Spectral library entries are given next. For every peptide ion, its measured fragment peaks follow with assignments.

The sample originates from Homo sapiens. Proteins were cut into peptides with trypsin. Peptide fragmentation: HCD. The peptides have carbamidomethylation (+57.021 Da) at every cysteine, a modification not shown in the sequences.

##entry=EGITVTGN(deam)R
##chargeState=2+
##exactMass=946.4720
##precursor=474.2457
m/e,norm. int. [%],annotation
101.072,18.98,
102.056,19.22,a1
110.072,18.96,
115.087,6.40,
120.082,7.89,
122.028,6.55,
129.067,10.59,
129.103,30.63,
130.087,13.98,
136.076,34.14,
141.066,6.18,
143.119,9.27,
147.114,30.51,
155.119,15.68,
157.098,7.11,
158.093,6.83,y1-17
159.077,16.27,a2
169.062,12.76,b2-18
173.129,22.13,
175.120,44.33,y1
183.114,7.70,
187.072,38.24,b2
187.091,8.50,
187.145,100.00,
193.430,11.42,
197.130,9.26,
199.182,9.65,
201.124,18.78,
215.140,24.57,
229.119,6.74,
240.100,7.01,
244.166,5.69,
248.162,8.15,
254.151,17.86,
257.161,6.00,
260.198,9.86,
262.141,11.91,
266.114,7.64,
272.137,9.64,y2-18
272.161,6.10,a3
282.146,9.83,b3-18
290.148,10.66,y2
300.157,14.35,b3
341.220,8.16,
347.169,25.60,y3
352.162,7.79,
365.184,29.74,
371.242,8.44,
383.194,28.20,b4-18
436.256,6.29,
445.279,8.03,
448.217,99.77,y4
499.301,9.09,
504.268,11.26,
547.286,44.33,y5
583.340,6.43,
608.269,7.73,
611.354,24.50,
619.296,9.06,
647.342,10.89,
648.335,91.46,y6
719.356,7.61,
734.322,43.05,
761.423,6.82,y7
Reliability: very strong, 99%